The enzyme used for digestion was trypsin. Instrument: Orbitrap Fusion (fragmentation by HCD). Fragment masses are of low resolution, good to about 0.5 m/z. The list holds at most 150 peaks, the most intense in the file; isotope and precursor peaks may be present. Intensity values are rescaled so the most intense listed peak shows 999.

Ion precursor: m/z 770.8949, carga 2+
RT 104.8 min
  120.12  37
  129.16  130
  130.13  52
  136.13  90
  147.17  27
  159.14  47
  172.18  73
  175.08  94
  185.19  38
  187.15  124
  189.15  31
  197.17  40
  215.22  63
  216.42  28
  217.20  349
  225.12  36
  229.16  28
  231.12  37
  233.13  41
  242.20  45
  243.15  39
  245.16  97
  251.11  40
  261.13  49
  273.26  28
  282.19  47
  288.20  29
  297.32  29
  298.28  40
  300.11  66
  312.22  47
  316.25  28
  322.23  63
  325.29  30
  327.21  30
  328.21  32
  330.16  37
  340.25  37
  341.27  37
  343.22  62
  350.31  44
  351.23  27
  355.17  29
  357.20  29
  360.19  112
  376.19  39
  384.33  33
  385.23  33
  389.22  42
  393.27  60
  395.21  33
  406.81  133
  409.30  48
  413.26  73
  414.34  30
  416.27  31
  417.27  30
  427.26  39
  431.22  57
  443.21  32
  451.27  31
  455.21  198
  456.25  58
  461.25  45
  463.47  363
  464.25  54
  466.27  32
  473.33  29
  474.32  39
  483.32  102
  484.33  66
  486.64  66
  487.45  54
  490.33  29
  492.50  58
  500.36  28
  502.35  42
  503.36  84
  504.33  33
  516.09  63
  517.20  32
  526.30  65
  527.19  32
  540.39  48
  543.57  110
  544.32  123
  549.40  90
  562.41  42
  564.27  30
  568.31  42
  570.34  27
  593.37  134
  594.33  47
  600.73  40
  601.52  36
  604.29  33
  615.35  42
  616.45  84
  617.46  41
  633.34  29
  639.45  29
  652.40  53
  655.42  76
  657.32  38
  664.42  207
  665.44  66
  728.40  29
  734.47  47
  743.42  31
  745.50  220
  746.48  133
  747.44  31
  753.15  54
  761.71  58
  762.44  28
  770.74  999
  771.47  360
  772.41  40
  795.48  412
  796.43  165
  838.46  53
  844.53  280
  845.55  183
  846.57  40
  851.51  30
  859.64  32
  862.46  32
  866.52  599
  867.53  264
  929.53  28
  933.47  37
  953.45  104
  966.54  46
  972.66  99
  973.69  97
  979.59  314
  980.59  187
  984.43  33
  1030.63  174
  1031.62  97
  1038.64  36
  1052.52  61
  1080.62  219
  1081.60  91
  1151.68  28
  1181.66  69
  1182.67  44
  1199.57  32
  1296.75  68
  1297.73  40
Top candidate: MLDTTLAMATVAFR [confident]
Modifications: none; Mass error: -2.4 ppm; Bond coverage: 11 of 13; Precursor neutral mass: 1539.775 Da; Order not fixed by the main ion series: M1-L2, T10-V11
Fragment matches: 120.12: immonium F, 175.08: y1, 217.20: a2, 245.16: b2, 322.23: y2, 360.19: b3, 393.27: y3, 443.21: b4-H2O, 461.25: b4, 474.32: y4-H2O, 544.32: b5-H2O, 562.41: b5, 593.37: y5, 594.33: y5 iso1, 657.32: b6-H2O, 664.42: y6, 665.44: y6 iso1, 728.40: b7-H2O, 795.48: y7, 796.43: y7 iso1, 866.52: y8, 867.53: y8 iso1, 979.59: y9, 980.59: y9 iso1, 1080.62: y10, 1081.60: y10 iso1, 1181.66: y11, 1182.67: y11 iso1, 1296.75: y12, 1297.73: y12 iso1